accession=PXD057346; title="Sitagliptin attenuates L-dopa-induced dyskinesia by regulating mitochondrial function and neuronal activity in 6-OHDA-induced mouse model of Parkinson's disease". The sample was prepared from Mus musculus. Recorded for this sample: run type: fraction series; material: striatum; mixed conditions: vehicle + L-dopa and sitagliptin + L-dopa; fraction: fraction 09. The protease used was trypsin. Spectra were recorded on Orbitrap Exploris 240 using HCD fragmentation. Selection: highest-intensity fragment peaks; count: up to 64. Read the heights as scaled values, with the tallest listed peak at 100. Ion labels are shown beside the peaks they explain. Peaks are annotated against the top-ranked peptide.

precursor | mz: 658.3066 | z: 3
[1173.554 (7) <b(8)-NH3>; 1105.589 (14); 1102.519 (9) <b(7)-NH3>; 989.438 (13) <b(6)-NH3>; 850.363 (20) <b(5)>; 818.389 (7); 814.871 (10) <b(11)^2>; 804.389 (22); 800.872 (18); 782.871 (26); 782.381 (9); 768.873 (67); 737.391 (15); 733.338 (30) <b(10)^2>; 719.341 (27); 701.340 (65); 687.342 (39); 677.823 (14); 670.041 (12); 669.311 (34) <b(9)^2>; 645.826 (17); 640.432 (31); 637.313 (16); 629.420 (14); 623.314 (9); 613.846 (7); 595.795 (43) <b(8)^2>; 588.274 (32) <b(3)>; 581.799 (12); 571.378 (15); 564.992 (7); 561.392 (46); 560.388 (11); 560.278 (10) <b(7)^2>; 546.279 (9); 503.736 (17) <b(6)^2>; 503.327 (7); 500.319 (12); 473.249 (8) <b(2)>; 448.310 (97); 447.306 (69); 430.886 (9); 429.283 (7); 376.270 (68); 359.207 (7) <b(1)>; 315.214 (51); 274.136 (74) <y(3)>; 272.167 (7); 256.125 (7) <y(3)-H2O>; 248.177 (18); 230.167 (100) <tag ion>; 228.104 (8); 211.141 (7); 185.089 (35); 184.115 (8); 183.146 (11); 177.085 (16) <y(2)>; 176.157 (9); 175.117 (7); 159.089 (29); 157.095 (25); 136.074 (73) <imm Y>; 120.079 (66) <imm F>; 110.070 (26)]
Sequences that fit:
  [TMT6plex]-ENDFDRLAM[Oxidation]QYAPSA, very high, 99%
Modifications: a TMT 6/10/11-plex tag on the N-terminus and oxidation on M9 | Explained intensity: 36% | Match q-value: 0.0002 | From protein: Coatomer subunit epsilon (Cope, O89079) | Organism: Mus musculus | Measured neutral mass: 1971.898 Da | Stretches of unproven order: F4-D5, S14-A15